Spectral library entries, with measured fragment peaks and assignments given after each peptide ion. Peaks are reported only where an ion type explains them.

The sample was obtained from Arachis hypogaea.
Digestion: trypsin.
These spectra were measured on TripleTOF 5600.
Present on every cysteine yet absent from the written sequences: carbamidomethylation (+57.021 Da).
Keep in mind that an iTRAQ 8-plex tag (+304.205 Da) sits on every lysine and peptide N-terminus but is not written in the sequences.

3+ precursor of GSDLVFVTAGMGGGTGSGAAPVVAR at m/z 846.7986
> 158.093 10 [y1-NH3]
> 169.134 16 [internal PV-CO]
> 175.120 40 [y1]
> 197.130 20 [internal PV]
> 449.266 10 [b2]
> 524.317 11 [y5-NH3]
> 541.348 27 [y5]
> 564.301 38 [b3]
> 612.375 15 [y6]
> 677.387 45 [b4]
> 740.438 25 [y8]
> 776.444 100 [b5]
> 827.470 17 [y9]
> 884.483 28 [y10]
> 923.501 32 [b6]
> 985.535 15 [y11]
> 1022.574 13 [b7]
> 1042.579 19 [y12]
> 1099.602 10 [y13]
> 1105.605 13 [b8-H2O]
> 1156.624 18 [y14]
> 1194.669 10 [b9]
Probability correct: 99%